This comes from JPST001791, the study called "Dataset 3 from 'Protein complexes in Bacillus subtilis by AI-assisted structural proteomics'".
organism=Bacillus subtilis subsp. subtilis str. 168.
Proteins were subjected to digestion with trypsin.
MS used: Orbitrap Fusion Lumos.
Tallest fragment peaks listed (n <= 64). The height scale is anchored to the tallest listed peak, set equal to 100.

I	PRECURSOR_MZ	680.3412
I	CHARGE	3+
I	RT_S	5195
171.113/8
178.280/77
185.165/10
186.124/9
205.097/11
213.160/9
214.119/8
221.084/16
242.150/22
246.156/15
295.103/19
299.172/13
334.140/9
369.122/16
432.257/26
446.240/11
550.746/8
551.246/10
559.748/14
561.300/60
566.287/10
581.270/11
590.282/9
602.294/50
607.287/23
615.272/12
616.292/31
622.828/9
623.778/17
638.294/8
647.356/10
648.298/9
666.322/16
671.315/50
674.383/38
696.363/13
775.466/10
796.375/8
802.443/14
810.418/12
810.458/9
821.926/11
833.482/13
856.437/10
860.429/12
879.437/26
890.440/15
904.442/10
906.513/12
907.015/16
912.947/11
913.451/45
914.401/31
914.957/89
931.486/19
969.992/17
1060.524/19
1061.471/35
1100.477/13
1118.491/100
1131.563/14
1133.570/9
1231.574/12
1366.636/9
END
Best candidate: GNTFVEFLAEEQLESVAR [99%]
Calculated monoisotopic mass: 2038.0007 Da | Error: +0.5 ppm | Bond coverage: 11 of 17 | Precursor neutral mass: 2038.002 Da
Annotation: y2 = 246.156, y4 = 432.257, y5 = 561.300, y6 = 674.383, y7 = 802.443, y8 = 931.486, y9 = 1060.524, y10 = 1131.563, y10(2+) = 566.287, y11(2+) = 622.828, y12(2+) = 696.363, y14(2+) = 810.418, b6 = 648.298, b8-18 = 890.440